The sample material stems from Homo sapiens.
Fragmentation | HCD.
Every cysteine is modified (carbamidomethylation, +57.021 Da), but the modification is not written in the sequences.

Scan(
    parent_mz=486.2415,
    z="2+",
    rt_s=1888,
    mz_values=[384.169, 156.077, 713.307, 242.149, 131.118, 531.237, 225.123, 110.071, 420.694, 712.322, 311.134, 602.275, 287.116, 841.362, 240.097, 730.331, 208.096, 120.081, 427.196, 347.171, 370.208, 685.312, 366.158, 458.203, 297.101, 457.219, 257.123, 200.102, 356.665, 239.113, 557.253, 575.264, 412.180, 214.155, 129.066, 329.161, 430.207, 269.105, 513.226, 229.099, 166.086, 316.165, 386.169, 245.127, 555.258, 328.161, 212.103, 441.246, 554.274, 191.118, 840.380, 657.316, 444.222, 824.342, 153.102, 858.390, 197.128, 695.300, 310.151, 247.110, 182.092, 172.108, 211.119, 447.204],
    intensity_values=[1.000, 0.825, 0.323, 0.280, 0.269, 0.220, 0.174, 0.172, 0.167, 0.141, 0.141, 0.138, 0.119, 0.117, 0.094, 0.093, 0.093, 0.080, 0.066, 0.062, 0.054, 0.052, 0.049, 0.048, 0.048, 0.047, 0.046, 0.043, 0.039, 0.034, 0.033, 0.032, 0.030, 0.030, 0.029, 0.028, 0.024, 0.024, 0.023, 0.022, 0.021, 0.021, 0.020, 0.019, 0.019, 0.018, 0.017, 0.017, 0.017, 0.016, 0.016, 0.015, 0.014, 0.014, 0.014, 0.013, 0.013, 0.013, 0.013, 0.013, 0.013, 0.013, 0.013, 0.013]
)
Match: IQQAFPMH - 0.99
Mods: none
Molecular formula: C44H66N12O11S
Calculated monoisotopic mass: 970.4695 Da
Precursor mass error: -1.1 ppm
Share of listed intensity explained: 71%
Protein: tRNA (adenine(37)-N6)-methyltransferase (TRMO, Q9BU70)
Protein positions: 240-247
Organism: Homo sapiens
Neutral mass: 970.468 Da
Peak labels: 384.17 is y3; 156.08 is y1; 713.31 is y6-NH3; 242.15 is b2; 531.24 is y4; 225.12 is b2-NH3; 110.07 is Imm-H; 602.28 is y5; 287.12 is y2; 841.36 is y7-NH3; 730.33 is y6; 120.08 is Imm-F; 347.17 is int(QAF); 370.21 is b3; 366.16 is y3-H2O; 257.12 is int(QQ); 200.10 is int(QA); 214.16 is a2; 269.11 is y2-H2O; 513.23 is y4-H2O; 229.10 is int(PM); 316.17 is int(AFP); 245.13 is int(FP); 328.16 is int(QQA); 441.25 is b4; 444.22 is int(QAFP); 858.39 is y7; 172.11 is int(QA-CO); 447.20 is int(AFPM)